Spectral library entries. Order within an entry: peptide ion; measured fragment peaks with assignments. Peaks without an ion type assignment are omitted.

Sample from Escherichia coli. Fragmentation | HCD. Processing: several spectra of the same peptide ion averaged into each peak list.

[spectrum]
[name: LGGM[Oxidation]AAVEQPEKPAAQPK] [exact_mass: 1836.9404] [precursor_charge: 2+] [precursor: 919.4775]
#M/Z | Abund | ion
129.102 | 12 | y1-H2O
228.133 | 11 | b3
244.163 | 73 | y2
354.213 | 13 | y3-H2O
375.167 | 14 | b4
382.205 | 18 | b5-CH4SO
453.242 | 29 | b6-CH4SO
517.241 | 27 | b6
552.307 | 20 | b7-CH4SO
611.345 | 69 | y6
723.380 | 20 | y14-H2O 2+
739.440 | 21 | y7
887.472 | 40 | precursor-CH4SO 2+
965.531 | 100 | y9
1076.571 | 28 | y10-NH3
1222.626 | 52 | y11
1321.687 | 34 | y12
1392.733 | 19 | y13
Certainty: firm

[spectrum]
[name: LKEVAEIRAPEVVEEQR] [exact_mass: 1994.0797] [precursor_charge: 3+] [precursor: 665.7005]
#M/Z | Abund | ion
143.119 | 5 | VA-CO internal
158.093 | 1 | y1-NH3
171.114 | 3 | VA internal
175.121 | 6 | y1
225.161 | 2 | b2-NH3
240.136 | 3 | KE-H2O internal
242.188 | 12 | b2
258.147 | 1 | KE internal
296.163 | 1 | AEI-H2O internal
303.180 | 9 | y2
314.173 | 2 | AEI internal
353.221 | 2 | b3-H2O
357.217 | 1 | KEV internal
371.232 | 9 | b3
432.223 | 3 | y3
470.298 | 2 | b4
561.267 | 2 | y4
606.824 | 2 | y10 2+
628.010 | 13 | y16 3+
654.357 | 2 | y11-H2O 2+
659.701 | 1 | precursor-H2O 3+
660.033 | 2 | precursor-NH3 3+
660.342 | 3 | y5
663.366 | 17 | y11 2+
727.888 | 8 | y12 2+
759.405 | 2 | y6
763.407 | 29 | y13 2+
773.445 | 15 | b14-H2O 2+
812.942 | 37 | y14 2+
868.458 | 9 | y15-H2O 2+
877.463 | 100 | y15 2+
941.513 | 5 | y16 2+
985.500 | 4 | y8
1056.539 | 3 | y9
1195.609 | 2 | y10-NH3
Certainty: firm